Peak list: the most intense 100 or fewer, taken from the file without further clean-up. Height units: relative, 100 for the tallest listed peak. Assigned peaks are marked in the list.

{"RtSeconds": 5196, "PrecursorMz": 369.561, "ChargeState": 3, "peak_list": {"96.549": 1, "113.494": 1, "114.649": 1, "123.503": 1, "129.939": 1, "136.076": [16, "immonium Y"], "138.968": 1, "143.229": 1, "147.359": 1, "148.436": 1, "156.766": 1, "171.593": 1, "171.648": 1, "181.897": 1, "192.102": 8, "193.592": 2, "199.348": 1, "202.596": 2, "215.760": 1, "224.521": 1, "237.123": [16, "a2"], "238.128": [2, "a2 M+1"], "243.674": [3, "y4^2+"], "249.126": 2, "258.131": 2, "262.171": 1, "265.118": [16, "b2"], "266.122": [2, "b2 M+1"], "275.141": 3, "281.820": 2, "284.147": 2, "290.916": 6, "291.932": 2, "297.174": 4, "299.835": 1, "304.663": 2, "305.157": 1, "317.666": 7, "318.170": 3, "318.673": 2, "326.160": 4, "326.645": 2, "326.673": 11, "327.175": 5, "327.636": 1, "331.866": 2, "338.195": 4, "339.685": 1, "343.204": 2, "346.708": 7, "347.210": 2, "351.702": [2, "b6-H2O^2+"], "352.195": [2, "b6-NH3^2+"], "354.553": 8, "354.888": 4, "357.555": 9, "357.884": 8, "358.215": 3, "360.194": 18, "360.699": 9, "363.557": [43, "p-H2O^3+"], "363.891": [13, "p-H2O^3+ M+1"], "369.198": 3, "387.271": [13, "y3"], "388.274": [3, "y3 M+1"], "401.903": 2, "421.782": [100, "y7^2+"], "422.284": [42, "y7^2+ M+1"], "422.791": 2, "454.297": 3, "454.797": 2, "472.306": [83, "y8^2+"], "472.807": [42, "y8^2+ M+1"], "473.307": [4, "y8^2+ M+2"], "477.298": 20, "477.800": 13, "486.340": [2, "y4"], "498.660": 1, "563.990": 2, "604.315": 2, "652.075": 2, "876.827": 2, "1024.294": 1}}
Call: YTSRIVVRL, probability 95%
Formula: C50H87N15O13 | Intensity explained: 64% | Source protein: POZ-, AT hook-, and zinc finger-containing protein 1 (PATZ1, Q9HBE1) | Protein positions: 122-130 | Taxon: Homo sapiens | Order not shown by the fragments: S3-I5, V7-L9

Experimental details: organism=Homo sapiens. Sample conditions: material: peripheral blood mononuclear cells; clinical group: acute myeloid leukemia; extract: HLA-bound peptides (immunoprecipitation). No protease digestion was performed before the peptides were measured. Fragmentation used: CID.